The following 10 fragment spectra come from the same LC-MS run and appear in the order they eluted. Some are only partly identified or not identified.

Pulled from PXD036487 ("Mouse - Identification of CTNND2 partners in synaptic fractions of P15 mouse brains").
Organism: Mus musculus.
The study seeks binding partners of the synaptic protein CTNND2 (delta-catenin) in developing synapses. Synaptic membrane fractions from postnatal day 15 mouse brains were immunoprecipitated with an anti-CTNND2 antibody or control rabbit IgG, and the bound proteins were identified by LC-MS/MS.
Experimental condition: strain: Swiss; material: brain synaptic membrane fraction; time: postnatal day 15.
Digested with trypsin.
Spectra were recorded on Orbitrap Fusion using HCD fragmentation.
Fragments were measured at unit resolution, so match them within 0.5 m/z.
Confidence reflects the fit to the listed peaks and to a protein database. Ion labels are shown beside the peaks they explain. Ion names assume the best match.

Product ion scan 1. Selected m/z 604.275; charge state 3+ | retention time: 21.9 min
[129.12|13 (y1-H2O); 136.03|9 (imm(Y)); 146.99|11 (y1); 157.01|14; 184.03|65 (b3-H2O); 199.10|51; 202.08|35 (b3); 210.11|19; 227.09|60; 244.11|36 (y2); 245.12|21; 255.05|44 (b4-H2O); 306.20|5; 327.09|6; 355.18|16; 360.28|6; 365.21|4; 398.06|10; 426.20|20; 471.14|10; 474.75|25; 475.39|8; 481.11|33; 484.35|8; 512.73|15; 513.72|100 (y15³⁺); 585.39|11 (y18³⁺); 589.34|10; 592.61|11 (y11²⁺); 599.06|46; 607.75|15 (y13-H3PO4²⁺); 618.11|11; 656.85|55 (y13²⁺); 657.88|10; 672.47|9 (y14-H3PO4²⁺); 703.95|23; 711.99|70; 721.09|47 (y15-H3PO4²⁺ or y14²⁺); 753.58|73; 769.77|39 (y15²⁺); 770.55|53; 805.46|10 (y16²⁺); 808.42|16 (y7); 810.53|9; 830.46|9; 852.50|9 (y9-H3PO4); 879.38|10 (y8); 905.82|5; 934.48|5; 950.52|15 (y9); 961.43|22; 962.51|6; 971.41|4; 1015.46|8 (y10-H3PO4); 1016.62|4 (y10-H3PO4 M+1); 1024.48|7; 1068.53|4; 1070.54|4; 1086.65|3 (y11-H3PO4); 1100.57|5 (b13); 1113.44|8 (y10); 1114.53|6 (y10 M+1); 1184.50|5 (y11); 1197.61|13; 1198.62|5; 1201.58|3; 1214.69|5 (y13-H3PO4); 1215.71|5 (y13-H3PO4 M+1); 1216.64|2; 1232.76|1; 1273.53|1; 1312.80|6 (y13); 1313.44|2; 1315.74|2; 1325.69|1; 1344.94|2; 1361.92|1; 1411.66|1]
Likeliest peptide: GGSAPEGAAYAAPRGSS[Phospho]PK [95%]
Source protein: Catenin delta-2 (Ctnnd2, O35927)
Order not shown by the fragments: G2-S3, P5-E6, G7-A8, R14-S17

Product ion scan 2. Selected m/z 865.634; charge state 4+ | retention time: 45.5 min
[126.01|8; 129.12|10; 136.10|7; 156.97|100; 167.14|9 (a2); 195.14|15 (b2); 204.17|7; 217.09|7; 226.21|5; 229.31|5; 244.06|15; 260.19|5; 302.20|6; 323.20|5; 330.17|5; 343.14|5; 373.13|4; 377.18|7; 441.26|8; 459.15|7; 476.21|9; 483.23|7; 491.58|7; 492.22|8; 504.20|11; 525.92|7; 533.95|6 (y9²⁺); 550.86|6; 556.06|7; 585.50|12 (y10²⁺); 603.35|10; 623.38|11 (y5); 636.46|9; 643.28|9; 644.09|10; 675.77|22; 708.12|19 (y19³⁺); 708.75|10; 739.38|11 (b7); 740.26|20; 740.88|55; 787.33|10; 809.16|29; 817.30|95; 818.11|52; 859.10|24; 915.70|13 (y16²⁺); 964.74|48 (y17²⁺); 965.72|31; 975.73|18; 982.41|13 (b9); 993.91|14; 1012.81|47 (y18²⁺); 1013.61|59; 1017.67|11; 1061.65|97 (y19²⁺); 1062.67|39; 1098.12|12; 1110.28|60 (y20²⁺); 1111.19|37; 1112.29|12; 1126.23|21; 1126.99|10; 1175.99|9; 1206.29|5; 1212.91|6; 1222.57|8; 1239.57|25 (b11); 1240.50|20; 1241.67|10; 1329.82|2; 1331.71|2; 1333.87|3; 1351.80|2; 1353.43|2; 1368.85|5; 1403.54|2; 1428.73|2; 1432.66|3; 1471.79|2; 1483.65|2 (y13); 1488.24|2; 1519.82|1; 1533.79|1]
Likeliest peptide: GHPNYGLNEEQPPPPPYSDQACGEEQPVRHD via the M+2 peak [99%]
Source protein: RIKEN cDNA 2410002F23 gene (2410002F23Rik, Q3TE80)
Order not shown by the fragments: G1-H2, P3-L7, N8-E9, E10-Q11, P16-S18, D19-A21, G23-Q26, P27-D31

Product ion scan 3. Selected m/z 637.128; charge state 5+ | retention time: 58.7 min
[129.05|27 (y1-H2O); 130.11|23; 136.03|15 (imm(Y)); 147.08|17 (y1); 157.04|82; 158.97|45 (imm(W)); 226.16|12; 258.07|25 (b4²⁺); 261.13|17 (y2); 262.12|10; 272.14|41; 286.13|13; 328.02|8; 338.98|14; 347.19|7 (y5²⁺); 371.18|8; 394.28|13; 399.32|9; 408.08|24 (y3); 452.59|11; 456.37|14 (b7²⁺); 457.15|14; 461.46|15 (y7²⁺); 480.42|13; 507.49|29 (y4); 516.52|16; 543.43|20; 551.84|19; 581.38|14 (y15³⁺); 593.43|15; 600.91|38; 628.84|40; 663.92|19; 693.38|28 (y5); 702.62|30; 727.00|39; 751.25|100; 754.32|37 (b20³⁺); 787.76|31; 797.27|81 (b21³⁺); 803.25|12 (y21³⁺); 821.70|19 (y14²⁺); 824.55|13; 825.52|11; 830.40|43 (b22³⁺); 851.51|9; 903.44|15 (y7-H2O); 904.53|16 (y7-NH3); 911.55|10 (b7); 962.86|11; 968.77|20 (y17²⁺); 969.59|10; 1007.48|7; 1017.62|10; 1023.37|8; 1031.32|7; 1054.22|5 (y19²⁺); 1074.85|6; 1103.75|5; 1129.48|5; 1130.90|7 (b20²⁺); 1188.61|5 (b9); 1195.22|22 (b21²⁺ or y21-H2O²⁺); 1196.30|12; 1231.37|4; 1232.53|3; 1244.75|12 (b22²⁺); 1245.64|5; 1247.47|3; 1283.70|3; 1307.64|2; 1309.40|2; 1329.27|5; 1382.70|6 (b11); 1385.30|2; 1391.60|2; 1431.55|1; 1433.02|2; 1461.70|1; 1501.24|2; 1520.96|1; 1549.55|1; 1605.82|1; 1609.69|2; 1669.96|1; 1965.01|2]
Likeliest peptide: EERVLFHYNGHGVPRPTVNGEVWVFNK via the M+1 peak [98%]
Source protein: Regulatory-associated protein of mTOR (Rptor, Q8K4Q0)
Order not shown by the fragments: E1-V4, L5-F6, P14-G20

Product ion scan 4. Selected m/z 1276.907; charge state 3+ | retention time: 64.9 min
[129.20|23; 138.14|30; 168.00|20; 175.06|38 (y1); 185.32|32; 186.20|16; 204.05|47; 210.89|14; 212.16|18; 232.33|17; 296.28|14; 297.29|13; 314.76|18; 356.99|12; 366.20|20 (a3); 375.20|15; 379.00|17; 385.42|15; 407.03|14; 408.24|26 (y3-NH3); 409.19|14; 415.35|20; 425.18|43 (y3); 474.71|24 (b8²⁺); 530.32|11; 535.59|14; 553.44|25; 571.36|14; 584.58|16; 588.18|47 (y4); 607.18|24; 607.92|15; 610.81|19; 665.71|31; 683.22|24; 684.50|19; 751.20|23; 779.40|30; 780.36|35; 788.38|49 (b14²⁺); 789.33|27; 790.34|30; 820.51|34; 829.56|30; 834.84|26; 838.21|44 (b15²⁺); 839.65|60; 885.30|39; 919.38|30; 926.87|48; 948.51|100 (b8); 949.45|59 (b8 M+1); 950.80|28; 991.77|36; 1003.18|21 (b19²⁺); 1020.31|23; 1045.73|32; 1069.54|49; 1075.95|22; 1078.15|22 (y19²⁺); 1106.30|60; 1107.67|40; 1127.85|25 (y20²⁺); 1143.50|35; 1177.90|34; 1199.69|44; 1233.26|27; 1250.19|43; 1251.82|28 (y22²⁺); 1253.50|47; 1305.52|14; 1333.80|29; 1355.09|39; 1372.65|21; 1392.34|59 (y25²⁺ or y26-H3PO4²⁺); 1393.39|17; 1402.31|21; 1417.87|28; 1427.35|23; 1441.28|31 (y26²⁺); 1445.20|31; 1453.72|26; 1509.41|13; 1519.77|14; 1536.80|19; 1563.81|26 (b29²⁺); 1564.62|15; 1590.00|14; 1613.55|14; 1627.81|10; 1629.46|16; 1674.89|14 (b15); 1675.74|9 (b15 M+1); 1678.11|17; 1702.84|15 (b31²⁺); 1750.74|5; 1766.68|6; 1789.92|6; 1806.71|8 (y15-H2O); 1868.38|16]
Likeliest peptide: KHQVVQDLPPANTFVGTGDTTSTGSEQYS[Phospho]DYSYR [50%]; KHQVVQDLPPANTFVGTGDTTSTGS[Phospho]EQYSDYSYR [15%]; KHQVVQDLPPANTFVGTGDTTS[Phospho]TGSEQYSDYSYR [5%]; KHQVVQDLPPANTFVGTGDTTSTGSEQY[Phospho]SDYSYR [5%]
Positional isomers that this scan does not fully resolve.

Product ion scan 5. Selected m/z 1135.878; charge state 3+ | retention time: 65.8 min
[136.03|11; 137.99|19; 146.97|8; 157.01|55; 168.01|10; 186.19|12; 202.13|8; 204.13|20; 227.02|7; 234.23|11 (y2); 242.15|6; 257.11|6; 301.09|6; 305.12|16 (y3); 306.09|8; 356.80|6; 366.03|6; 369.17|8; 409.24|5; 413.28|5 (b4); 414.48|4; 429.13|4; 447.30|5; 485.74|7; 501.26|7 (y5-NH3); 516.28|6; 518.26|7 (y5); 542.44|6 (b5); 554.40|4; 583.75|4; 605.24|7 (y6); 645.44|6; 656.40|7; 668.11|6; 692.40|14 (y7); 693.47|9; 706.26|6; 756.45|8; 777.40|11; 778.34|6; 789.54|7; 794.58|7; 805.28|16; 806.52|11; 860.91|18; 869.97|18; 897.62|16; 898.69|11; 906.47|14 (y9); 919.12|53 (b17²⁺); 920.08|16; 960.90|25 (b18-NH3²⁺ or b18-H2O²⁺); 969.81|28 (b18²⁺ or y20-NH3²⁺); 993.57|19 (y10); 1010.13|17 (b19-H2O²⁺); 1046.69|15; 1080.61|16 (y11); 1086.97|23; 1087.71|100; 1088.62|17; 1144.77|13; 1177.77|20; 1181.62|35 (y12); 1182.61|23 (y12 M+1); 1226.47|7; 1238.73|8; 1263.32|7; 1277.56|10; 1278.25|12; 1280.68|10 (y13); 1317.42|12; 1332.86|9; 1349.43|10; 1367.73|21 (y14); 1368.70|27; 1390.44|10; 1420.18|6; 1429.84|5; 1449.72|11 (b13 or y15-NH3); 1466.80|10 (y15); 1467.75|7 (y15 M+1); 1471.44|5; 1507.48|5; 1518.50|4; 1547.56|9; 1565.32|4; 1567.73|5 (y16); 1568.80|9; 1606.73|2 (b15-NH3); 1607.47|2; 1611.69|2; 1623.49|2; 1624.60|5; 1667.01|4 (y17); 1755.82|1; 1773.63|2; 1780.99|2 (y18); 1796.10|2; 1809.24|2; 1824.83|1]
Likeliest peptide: LLEGEECRM[Oxidation]SGDLSSNVTVSVTSSTISSNVASK via the M+2 peak [85%]; LLEGEECRM[Oxidation]SGDLSSN[Deamidated]VTVSVTSSTISSNVASK via the M+1 peak [10%]
A deamidated peptide is hard to tell from a heavier isotope of the unmodified one.
Source protein: Keratin, type II cytoskeletal 2 epidermal (KRT2, P35908)
Order not shown by the fragments: L1-G4, E6-S15, T25-I26, N29-V30, S32-K33

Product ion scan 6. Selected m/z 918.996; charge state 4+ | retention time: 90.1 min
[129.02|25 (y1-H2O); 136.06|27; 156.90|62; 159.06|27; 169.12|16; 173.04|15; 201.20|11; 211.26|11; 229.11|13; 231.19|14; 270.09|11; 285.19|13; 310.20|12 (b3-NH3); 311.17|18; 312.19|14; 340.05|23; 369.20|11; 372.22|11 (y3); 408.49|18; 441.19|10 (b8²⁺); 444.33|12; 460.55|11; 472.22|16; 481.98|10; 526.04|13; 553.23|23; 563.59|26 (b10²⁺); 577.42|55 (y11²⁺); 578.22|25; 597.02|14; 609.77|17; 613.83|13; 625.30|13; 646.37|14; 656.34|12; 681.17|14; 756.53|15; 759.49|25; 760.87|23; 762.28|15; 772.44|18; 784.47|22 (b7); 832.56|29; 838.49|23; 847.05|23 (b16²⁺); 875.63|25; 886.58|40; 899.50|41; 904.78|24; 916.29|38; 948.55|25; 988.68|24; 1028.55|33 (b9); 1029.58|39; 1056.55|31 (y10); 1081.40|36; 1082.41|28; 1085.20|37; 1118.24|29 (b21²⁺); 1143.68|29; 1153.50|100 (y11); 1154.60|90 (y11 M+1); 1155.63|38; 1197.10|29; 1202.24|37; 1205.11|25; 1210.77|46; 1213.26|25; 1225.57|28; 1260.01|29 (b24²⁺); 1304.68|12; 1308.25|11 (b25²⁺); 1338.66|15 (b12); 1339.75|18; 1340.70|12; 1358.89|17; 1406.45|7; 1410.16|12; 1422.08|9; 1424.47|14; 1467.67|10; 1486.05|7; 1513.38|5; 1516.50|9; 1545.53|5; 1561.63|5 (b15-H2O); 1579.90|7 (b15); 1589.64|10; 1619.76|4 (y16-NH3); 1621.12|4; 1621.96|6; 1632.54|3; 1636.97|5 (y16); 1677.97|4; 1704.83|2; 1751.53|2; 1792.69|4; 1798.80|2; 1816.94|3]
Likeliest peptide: INVRDVSPFPVNPGSIVKDEALAVPAGNPLMTPQK via the M+2 peak [85%]
Source protein: Dedicator of cytokinesis protein 9 (Dock9, Q8BIK4)
Order not shown by the fragments: I1-S7, V11-N12, P13-S15, V17-D19, E20-A21, L22-V24, A26-T32, P33-K35

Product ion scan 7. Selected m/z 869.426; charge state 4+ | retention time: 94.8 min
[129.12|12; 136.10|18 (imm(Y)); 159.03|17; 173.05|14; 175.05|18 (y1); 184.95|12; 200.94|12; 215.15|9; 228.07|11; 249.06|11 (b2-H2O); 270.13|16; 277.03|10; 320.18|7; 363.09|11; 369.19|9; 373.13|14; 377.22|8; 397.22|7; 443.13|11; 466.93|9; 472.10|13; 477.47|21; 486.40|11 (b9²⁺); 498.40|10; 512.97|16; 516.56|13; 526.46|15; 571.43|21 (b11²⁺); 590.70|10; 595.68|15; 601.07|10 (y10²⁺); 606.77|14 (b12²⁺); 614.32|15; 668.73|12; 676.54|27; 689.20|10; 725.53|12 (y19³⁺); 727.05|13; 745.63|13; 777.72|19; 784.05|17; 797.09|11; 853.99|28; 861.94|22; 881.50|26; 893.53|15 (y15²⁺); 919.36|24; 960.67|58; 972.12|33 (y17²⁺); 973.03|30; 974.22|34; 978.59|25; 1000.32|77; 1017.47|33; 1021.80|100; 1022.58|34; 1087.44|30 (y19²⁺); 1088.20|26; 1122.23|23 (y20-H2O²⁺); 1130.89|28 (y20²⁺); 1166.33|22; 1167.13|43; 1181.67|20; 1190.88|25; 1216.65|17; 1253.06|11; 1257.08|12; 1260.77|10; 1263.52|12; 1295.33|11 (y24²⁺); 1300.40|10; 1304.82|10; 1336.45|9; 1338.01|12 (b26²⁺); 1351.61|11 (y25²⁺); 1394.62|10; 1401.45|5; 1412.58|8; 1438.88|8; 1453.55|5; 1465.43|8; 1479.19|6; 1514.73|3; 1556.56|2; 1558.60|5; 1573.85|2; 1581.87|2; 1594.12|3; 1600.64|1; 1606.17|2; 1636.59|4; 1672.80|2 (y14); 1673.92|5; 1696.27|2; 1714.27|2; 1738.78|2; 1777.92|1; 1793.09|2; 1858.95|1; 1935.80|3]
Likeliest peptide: EHGYLGNLSAVASTEGTIEETLNEASRELPER via the M+2 peak [95%]
Source protein: Reticulon-4 (Rtn4, Q99P72)
Order not shown by the fragments: E1-N7, A10-V11, T14-E15, G16-T17, E19-L22, N23-S26, R27-E31

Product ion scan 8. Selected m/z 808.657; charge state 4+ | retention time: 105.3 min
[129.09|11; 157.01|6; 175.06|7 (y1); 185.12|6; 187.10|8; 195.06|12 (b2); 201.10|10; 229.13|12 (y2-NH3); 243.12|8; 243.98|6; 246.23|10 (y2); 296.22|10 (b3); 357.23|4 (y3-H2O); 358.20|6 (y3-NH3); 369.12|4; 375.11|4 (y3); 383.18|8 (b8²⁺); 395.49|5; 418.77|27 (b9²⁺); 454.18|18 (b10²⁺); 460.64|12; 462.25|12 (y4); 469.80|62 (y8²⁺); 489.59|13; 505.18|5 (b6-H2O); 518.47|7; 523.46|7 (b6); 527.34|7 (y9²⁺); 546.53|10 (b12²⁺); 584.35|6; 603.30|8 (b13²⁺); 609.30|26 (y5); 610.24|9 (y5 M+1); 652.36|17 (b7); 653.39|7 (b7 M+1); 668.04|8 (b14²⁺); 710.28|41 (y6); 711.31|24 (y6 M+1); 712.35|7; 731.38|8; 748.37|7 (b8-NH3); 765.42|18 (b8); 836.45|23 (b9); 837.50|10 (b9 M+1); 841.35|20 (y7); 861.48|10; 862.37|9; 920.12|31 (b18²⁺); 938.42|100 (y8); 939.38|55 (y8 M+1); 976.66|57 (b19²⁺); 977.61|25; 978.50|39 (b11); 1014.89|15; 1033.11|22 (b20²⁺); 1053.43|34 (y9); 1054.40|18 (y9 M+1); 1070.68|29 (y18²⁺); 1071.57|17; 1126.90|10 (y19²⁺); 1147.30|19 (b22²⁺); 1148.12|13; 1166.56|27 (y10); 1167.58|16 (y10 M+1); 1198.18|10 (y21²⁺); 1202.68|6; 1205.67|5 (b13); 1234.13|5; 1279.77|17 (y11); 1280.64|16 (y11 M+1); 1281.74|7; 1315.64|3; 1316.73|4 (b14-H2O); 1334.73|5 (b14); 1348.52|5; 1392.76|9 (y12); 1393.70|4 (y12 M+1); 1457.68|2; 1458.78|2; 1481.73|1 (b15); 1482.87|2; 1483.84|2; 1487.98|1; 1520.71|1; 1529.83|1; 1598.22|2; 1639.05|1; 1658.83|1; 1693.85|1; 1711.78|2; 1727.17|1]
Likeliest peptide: GHTGIGELAAALNEFDNKIILDPMTFSEAR via the M+1 peak [90%]
Source protein: Catenin alpha-2 (Ctnna2, Q61301)
Order not shown by the fragments: G1-H2, G4-G6, D16-K18

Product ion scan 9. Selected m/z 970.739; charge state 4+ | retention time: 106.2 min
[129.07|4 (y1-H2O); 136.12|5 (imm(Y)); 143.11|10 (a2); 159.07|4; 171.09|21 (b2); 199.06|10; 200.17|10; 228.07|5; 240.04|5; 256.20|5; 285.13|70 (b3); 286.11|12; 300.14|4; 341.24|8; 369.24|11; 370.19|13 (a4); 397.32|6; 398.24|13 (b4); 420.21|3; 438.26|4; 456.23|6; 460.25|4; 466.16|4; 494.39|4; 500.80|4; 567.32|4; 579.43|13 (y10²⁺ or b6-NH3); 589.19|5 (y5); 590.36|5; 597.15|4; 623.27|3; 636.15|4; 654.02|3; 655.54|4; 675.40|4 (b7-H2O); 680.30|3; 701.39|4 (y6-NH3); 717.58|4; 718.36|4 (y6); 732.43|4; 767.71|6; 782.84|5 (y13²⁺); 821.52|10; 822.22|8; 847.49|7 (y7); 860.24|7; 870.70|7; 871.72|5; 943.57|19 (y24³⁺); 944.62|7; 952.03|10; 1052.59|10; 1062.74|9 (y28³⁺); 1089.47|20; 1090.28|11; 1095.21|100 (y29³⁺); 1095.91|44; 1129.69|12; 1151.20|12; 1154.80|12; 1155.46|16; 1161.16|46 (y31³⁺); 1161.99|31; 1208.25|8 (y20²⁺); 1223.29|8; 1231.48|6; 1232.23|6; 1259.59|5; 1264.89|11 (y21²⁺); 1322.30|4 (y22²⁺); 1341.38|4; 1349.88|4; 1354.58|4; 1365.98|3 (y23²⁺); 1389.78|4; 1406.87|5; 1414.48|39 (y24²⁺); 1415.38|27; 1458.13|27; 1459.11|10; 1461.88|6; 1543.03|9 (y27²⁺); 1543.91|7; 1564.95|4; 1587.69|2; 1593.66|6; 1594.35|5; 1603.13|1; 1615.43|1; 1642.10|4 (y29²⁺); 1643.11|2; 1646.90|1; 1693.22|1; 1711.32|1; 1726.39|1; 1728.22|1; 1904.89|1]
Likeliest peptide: GINLPTPTGLSPSDLDAFVRFDFPYPNVEEAQKDK via the M+2 peak [95%]
Source protein: Coiled-coil and C2 domain-containing protein 1A (Cc2d1a, Q8K1A6)
Order not shown by the fragments: G1-I2, P5-T6, G9-S11, D16-D22, F23-V28, A31-K35

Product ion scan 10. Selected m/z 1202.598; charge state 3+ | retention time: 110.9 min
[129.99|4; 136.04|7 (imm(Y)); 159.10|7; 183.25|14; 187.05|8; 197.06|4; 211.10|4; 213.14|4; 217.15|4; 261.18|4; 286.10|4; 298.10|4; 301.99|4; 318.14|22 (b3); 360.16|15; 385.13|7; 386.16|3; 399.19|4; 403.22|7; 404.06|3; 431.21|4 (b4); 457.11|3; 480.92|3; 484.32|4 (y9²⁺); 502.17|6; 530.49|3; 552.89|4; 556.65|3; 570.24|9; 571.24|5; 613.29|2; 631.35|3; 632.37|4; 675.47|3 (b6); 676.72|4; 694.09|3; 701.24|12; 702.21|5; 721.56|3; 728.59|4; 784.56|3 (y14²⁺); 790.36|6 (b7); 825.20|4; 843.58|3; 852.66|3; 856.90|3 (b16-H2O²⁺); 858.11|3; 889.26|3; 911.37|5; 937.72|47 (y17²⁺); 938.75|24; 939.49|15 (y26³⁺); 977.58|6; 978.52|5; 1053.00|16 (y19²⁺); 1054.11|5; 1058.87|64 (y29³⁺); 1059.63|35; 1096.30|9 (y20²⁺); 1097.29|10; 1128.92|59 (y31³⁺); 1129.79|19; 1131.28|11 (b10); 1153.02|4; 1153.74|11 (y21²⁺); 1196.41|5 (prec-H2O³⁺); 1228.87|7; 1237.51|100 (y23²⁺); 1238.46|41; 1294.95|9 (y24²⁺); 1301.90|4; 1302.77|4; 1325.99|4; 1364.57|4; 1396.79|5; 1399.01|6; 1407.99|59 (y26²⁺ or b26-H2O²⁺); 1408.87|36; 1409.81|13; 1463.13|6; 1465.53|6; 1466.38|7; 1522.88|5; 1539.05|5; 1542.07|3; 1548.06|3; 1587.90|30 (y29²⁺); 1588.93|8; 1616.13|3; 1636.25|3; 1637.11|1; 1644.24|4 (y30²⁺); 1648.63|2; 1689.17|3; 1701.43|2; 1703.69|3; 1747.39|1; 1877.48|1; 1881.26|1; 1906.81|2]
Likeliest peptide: GYPLPFDPEDPANSMVPPLAIMERPPPVMVN[Deamidated]GR via the M+1 peak [90%]
Order not shown by the fragments: G1-Y2, P5-F6, P8-E9, P11-A12, M15-V16, P17-L19, A20-R24, P25-R33